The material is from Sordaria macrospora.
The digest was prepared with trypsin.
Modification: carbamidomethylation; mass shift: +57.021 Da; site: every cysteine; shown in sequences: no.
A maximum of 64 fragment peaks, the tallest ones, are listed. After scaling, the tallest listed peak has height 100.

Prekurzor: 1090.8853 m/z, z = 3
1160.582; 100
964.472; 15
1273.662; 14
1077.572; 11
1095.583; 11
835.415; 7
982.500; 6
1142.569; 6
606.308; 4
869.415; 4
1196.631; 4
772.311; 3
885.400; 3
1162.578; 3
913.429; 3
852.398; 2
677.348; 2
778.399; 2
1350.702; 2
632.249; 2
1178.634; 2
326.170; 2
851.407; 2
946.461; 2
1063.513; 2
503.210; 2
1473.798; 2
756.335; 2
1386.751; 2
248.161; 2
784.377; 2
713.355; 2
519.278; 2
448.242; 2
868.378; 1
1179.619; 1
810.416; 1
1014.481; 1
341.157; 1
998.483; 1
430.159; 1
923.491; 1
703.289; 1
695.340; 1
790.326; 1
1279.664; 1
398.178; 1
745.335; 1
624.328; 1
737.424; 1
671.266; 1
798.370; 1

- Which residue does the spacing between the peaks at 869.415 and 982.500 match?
  The spacing comes out at 113.085. That corresponds to leucine or isoleucine (L/I), residue mass 113.084.

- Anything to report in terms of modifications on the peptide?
  Modifications to report: none.

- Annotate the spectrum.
  y2 +TK = 248.161 | y4 +AE = 448.242 | y5 +A = 519.278 | y6 +S = 606.308 | y7 +A = 677.348 | y8 +T = 778.399 | y9 +G = 835.415 | y10 +E = 964.472 | y11 +V = 1063.513 | y12 +P = 1160.582 | y13 +I = 1273.662 | y14 +L = 1386.751 | y15 +S = 1473.798 | b7 = 756.335 | b8 +L = 869.415 | b9 +L = 982.500 | b10 +I = 1095.583 | b11 +T = 1196.631 | y10-H2O = 946.461 | y12-H2O = 1142.569 | b3-H2O = 341.157 | b4-H2O = 398.178 | b8-H2O = 851.407 | b8-NH3 = 852.398 | b10-H2O = 1077.572 | b11-H2O = 1178.634 | b11-NH3 = 1179.619 | b12-H2O = 1279.664 | b13-H2O = 1350.702 | internal PVE = 326.170 | internal ANDE = 430.159

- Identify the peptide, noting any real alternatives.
  ATWGPNELLITTANDEASLIPVEGTASAAETK
Est. probability: 0.99

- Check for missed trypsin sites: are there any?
  Missed sites: 0.

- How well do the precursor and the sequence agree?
  Referenced to the computed m/z of 1090.8841, the error is +1.1 ppm.